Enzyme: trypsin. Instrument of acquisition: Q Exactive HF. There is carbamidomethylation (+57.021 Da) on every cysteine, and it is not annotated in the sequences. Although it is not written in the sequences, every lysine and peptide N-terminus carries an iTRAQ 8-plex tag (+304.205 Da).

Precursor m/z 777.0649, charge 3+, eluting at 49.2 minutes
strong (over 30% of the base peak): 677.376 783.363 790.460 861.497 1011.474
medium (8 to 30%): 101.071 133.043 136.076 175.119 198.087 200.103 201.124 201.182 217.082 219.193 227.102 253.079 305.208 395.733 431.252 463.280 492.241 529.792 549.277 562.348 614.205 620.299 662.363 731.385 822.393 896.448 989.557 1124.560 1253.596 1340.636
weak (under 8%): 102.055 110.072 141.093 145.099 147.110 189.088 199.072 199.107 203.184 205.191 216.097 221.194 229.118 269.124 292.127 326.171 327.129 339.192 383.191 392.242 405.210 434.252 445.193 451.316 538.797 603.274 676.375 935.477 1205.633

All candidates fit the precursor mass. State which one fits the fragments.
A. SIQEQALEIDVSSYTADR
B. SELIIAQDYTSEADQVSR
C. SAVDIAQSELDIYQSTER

C - SAVDIAQSELDIYQSTER. The counts of b and y ions that match are 2 for A, 2 for B and 18 for C.

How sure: confident, 99%
Interpreted peaks: 175.119 -> y1, 405.210 -> y3, 492.241 -> y4, 620.299 -> y5, 783.363 -> y6, 896.448 -> y7, 1011.474 -> y8, 1124.560 -> y9, 1253.596 -> y10, 1340.636 -> y11, 392.242 -> b1, 463.280 -> b2, 562.348 -> b3, 677.376 -> b4, 790.460 -> b5, 861.497 -> b6, 989.557 -> b7, 1205.633 -> b9, 603.274 -> y5-NH3, 189.088 -> int(ST), 198.087 -> int(QS-H2O), 199.072 -> int(SE-H2O), 200.103 -> int(AQ), 201.124 -> int(DI-CO), 216.097 -> int(QS), 217.082 -> int(SE), 229.118 -> int(DI), 292.127 -> int(YQ), 445.193 -> int(SELD), 101.071 -> immonium Q, 102.055 -> immonium E, 136.076 -> immonium Y